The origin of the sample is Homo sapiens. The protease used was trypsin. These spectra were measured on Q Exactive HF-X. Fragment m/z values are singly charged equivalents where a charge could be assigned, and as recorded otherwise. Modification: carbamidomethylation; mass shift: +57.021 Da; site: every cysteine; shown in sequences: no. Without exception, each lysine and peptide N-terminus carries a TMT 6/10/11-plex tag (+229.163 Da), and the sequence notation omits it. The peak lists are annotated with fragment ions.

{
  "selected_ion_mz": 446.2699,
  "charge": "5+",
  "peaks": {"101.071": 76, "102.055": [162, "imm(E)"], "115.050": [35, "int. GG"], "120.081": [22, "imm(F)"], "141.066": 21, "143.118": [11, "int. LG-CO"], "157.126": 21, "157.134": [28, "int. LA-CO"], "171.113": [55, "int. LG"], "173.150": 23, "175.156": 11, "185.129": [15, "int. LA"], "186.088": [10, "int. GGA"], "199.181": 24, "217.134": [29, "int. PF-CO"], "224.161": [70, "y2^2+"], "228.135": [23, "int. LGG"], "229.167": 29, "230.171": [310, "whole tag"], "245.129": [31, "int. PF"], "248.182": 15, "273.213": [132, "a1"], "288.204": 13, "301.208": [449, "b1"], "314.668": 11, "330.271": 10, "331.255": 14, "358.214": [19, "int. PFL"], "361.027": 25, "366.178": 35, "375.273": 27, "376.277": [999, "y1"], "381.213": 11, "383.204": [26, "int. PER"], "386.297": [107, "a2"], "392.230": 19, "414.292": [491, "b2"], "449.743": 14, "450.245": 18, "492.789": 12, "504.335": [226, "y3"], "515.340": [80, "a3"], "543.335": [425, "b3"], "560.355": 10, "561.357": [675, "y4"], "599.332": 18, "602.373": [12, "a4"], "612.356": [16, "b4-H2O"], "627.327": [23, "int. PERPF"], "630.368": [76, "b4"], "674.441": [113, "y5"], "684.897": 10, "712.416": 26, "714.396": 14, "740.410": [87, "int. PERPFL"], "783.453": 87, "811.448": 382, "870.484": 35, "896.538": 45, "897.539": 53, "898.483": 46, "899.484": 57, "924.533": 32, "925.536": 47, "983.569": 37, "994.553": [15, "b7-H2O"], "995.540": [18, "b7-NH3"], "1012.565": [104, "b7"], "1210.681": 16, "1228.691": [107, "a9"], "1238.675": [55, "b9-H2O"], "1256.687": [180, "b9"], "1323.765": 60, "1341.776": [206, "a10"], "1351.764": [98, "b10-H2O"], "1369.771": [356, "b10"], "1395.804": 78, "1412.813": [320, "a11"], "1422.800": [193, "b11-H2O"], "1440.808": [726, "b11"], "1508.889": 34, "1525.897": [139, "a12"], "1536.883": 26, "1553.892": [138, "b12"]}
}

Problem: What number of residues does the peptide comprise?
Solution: The peptide has 17 residues.

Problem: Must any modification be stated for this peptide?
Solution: No modifications to list.

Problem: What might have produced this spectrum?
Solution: {"ALESPERPFLAILGGAK": 0.99}

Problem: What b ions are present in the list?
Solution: b1, b2, b3, b4, b7, b9, b10, b11 and b12.